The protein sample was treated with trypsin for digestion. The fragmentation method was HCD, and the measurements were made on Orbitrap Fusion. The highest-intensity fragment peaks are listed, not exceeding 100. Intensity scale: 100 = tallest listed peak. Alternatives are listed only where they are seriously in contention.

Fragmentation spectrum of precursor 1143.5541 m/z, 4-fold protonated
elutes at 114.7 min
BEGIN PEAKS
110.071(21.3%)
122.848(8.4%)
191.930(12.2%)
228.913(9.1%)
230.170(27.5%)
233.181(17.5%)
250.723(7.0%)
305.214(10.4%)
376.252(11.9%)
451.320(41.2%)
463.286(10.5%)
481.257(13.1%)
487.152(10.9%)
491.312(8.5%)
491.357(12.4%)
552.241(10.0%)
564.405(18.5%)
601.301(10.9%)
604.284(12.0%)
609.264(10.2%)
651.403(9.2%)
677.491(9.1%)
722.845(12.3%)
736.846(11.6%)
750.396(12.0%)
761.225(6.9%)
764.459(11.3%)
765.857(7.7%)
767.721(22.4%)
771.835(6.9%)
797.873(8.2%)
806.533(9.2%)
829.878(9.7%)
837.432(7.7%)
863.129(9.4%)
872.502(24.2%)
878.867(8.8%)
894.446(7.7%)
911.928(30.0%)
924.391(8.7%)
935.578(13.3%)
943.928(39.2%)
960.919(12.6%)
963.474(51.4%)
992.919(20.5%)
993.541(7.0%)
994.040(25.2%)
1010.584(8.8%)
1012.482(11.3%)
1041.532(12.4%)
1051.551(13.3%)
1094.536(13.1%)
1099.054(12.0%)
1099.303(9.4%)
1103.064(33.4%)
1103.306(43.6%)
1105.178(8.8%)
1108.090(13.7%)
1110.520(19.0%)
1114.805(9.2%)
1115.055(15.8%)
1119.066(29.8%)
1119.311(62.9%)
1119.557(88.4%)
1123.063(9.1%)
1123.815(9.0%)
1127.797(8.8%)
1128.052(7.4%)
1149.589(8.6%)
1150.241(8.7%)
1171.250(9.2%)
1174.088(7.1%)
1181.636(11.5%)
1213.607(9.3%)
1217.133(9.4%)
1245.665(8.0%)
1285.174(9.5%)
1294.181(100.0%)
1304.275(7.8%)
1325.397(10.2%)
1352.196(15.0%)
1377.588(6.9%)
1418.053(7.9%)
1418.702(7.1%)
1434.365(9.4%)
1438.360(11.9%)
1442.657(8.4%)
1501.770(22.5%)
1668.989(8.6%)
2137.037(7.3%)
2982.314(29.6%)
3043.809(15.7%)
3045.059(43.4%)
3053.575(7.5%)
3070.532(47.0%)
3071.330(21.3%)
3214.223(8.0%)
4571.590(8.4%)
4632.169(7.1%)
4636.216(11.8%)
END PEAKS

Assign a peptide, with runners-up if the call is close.
[TMTpro]-ASGTESGS[Phospho]PM[Oxidation]AGHGELDPGAFLDQDSEC[Carbamidomethyl]K[TMTpro]EELLK[TMTpro]
P(correct): 99%

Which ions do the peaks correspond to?
110.071 = imm(H) | 305.214 = whole tag | 376.252 = b1 | 451.320 = y1 | 463.286 = b2 | 564.405 = y2 | 601.301 = int(PGAFLD) | 677.491 = y3 | 736.846 = b13-H3PO4^2 | 750.396 = b5 | 764.459 = y7^2 | 806.533 = y4 | 829.878 = b15-H3PO4^2 | 837.432 = b6 | 863.129 = y17^3 | 872.502 = y9^2 | 878.867 = b15^2 | 894.446 = b7 | 935.578 = y5 | 943.928 = b17-H3PO4^2 | 963.474 = b8-H3PO4 | 992.919 = b17^2 | 994.040 = y11^2 | 1051.551 = y12^2 | 1108.090 = y13^2 | 1119.066 = precursor-H3PO4^4 | 1119.311 = precursor-H3PO4^4 13C | 1119.557 = precursor-H3PO4^4 13C2 | 1181.636 = y14^2 | 1217.133 = y15^2 | 1245.665 = y16^2 | 1285.174 = y17-H2O^2 | 1294.181 = y17^2

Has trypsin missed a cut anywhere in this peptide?
1, located after K29.

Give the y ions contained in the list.
y1, y2, y3, y4, y5, y7, y9, y11, y12, y13, y14, y15, y16 and y17.

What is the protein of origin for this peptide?
WW domain binding protein 1-like (Wbp1l, Q8BGW2), residues 195 to 228.

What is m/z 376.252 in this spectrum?
Peak at m/z 376.252, assigned b1: the first residue (A), charge 1+.